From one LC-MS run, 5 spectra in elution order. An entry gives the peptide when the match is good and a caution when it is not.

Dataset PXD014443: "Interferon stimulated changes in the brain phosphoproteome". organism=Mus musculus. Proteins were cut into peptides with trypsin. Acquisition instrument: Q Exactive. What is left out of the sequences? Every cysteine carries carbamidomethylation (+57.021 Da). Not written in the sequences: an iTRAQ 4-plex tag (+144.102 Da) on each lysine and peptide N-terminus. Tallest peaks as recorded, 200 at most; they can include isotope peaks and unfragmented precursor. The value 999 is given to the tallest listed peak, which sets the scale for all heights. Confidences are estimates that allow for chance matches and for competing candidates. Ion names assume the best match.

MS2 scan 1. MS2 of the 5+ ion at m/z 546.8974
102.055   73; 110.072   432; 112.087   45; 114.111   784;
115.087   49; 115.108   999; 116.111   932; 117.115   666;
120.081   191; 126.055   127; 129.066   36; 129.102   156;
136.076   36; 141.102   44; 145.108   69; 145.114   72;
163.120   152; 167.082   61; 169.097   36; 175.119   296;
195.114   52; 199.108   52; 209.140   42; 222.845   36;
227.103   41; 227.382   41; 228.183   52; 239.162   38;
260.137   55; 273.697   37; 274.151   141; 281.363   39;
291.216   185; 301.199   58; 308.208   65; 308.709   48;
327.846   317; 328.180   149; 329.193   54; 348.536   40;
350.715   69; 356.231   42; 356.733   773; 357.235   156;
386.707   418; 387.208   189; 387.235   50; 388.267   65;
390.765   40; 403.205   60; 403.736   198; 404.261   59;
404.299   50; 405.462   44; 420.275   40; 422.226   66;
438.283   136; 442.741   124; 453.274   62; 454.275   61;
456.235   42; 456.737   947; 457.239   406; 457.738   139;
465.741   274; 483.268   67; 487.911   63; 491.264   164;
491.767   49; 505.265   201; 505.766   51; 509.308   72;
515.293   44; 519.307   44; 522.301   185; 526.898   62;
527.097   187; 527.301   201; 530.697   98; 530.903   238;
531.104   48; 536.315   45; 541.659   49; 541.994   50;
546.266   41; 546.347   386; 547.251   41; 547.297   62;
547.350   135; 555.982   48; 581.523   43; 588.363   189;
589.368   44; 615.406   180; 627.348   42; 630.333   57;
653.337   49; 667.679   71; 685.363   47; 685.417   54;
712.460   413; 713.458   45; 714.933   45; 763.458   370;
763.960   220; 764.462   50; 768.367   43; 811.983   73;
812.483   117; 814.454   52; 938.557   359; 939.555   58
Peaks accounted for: no assignments
Matches: not identified
Precursor neutral mass: 2729.451 Da

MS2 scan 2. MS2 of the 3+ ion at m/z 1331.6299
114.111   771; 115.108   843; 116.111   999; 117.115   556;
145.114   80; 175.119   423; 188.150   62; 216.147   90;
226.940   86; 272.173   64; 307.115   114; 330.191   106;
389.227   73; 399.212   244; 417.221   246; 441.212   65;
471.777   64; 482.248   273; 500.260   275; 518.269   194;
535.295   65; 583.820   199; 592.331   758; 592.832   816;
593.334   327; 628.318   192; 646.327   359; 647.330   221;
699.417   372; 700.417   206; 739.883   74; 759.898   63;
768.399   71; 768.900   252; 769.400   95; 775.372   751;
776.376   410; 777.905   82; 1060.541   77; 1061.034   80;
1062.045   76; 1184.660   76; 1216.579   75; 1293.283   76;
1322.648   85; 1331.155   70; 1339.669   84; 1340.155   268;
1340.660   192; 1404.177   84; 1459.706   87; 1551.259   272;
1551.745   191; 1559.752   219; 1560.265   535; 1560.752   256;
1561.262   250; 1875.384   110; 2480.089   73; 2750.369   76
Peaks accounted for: no assignments
Matches: none found
Precursor neutral mass: 3991.868 Da

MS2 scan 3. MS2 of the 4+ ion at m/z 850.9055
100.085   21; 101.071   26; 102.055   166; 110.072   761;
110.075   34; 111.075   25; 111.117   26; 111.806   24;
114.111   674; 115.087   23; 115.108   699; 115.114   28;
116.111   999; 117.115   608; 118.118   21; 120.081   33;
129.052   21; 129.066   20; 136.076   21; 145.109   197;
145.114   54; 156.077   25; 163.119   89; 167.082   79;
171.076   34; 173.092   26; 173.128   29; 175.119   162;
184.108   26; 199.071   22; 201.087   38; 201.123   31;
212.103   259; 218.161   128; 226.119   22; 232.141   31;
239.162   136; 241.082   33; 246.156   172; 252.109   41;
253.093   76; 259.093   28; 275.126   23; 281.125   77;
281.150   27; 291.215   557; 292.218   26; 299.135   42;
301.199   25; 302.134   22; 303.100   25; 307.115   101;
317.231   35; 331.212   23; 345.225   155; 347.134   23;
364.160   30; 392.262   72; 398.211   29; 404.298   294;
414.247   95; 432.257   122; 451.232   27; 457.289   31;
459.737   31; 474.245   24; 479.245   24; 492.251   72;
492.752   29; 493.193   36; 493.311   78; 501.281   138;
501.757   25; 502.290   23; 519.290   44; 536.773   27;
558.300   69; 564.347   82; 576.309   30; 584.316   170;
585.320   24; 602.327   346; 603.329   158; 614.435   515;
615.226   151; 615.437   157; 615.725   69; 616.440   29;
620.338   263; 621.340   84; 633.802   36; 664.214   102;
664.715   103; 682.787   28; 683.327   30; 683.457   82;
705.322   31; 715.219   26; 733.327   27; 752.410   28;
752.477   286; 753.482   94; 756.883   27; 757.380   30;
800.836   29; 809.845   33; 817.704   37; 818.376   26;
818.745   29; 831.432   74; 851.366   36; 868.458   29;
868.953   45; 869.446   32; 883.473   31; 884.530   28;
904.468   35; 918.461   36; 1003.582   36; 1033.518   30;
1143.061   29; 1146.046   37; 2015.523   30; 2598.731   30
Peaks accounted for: {"291.22": "y1", "404.30": "y2", "614.44": "y4", "246.16": "b1", "345.23": "b2", "432.26": "b3", "519.29": "b4", "620.34": "b5", "831.43": "b7", "918.46": "b8", "683.46": "y5-H2O", "884.53": "y7-H2O", "414.25": "b3-H2O", "501.28": "b4-H2O", "602.33": "b5-H2O", "218.16": "a1", "317.23": "a2", "173.09": "int(AE-CO)", "184.11": "int(PN-CO)", "201.09": "int(AE)", "212.10": "int(PN)", "241.08": "int(EE-H2O)", "252.11": "int(HN)", "253.09": "int(HD)", "259.09": "int(EE)", "275.13": "int(HH)", "281.13": "int(PNS-H2O)", "299.14": "int(PNS)", "102.06": "E immonium", "110.07": "H immonium", "145.11": "whole tag", "114.11": "tag reporter", "115.11": "tag reporter", "115.11": "tag reporter", "116.11": "tag reporter", "117.12": "tag reporter", "111.08": "H immonium+i", "118.12": "tag reporter+i", "292.22": "y1+i", "603.33": "b5-H2O+i", "615.44": "y4+i", "616.44": "y4+2i", "621.34": "b5+i"}
Matches: {"TVSSTPNST[Phospho]AEEEAHDLTEHHNSSPLLK at M+1": "90%"}
Mods: phosphorylation on T9
Matched intensity: 69%
Precursor neutral mass: 3399.593 Da (M+1 peak)

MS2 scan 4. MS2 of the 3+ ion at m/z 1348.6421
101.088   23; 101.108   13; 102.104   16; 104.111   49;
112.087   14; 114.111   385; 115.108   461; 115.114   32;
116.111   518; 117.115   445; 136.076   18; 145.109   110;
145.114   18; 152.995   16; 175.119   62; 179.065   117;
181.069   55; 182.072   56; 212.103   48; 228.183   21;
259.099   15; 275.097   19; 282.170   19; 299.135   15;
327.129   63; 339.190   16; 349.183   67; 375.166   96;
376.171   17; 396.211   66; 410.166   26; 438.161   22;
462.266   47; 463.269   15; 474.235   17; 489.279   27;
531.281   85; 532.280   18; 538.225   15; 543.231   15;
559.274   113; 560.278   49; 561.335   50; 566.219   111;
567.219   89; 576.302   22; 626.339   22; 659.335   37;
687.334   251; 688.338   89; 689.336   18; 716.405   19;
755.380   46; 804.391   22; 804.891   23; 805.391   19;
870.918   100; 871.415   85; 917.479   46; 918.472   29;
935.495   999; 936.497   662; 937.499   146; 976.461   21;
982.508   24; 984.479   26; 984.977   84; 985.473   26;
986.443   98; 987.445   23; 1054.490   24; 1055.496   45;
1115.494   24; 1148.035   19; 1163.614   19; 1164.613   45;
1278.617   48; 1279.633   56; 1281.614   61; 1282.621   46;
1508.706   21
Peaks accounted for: no assignments
Matches: no reliable match
Precursor neutral mass: 4042.904 Da

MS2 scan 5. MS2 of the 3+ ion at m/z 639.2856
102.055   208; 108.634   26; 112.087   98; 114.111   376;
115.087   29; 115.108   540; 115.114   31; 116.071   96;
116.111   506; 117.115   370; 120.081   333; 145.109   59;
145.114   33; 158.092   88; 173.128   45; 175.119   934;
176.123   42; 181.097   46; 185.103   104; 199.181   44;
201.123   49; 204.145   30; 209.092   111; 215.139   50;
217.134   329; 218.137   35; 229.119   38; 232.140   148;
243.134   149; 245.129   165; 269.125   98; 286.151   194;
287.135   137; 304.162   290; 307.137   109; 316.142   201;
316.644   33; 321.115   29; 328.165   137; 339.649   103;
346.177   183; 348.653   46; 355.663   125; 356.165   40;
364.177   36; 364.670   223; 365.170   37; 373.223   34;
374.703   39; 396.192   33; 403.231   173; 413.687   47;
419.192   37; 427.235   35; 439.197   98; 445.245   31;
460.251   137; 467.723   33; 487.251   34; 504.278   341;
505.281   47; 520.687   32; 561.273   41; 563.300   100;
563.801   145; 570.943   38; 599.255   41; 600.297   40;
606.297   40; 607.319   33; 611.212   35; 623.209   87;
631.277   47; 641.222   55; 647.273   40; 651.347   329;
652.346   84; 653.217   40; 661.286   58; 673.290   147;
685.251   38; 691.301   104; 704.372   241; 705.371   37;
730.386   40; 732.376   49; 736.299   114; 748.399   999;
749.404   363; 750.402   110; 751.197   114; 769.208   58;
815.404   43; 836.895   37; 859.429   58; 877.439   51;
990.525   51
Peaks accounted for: no assignments
Matches: no reliable match
Precursor neutral mass: 1914.835 Da